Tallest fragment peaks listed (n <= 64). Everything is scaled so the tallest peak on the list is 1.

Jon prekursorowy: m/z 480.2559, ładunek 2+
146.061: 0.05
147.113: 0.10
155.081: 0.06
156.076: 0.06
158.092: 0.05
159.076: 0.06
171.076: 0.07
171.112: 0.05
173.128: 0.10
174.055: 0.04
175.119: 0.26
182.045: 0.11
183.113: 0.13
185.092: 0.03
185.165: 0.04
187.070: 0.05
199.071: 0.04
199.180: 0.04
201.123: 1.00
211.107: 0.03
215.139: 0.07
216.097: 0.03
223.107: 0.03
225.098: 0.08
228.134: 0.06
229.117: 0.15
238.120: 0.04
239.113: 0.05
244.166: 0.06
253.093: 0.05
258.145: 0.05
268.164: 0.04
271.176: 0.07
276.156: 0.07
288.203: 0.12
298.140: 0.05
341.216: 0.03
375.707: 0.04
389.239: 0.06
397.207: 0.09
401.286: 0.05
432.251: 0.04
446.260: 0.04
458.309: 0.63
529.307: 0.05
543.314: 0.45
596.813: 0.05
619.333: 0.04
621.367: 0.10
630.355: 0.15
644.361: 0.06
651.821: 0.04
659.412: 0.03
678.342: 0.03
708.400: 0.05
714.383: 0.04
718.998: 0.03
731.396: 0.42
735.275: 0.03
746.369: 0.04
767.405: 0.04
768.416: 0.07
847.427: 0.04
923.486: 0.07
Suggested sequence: DLSTPGLEK (confidence 99%)
Mods: none | Elemental formula: C41H70N10O16 | Monoisotopic mass: 958.4971 Da | Precursor mass error: +0.1 ppm | Intensity explained: 42% | Bonds covered: 7 of 8 | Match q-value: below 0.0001 | Protein match: Microtubule-associated protein 1B (MAP1B, P46821) | Species: Homo sapiens | Residues the ladder does not order: D1-L2
Identified fragments: 147.113 y1 | 201.123 a2 | 211.107 b2-18 | 229.117 b2 | 258.145 y2-18 | 268.164 int(PGL) | 276.156 y2 | 298.140 b3-18 | 389.239 y3 | 397.207 int(PGLE) | 446.260 y4 | 543.314 y5 | 644.361 y6 | 731.396 y7

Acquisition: The sample is from Homo sapiens. The sample: material: cells; extract: streptavidin pull-down of biotinylated proteins. The protease here was trypsin. Recorded on Q Exactive HF. Where isotope peaks gave a fragment's charge, it was converted to its singly charged m/z.